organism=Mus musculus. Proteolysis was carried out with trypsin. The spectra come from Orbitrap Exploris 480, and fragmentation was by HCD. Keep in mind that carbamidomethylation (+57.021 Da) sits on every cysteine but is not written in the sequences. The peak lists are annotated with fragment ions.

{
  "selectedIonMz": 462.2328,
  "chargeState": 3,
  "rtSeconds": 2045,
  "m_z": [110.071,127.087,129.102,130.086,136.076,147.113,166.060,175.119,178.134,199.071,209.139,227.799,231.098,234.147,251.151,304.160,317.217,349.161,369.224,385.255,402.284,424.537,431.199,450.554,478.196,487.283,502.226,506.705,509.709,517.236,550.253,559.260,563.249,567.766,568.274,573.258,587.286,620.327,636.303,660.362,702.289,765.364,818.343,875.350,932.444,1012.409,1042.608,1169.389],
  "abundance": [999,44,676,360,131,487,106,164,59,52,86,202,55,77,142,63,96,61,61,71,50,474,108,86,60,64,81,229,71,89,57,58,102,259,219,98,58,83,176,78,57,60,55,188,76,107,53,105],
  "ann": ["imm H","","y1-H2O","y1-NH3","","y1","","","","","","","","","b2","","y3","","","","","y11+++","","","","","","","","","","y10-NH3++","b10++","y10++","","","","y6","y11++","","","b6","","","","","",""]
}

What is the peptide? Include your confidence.
1) LHNREDSSEGIK (prob. 99%)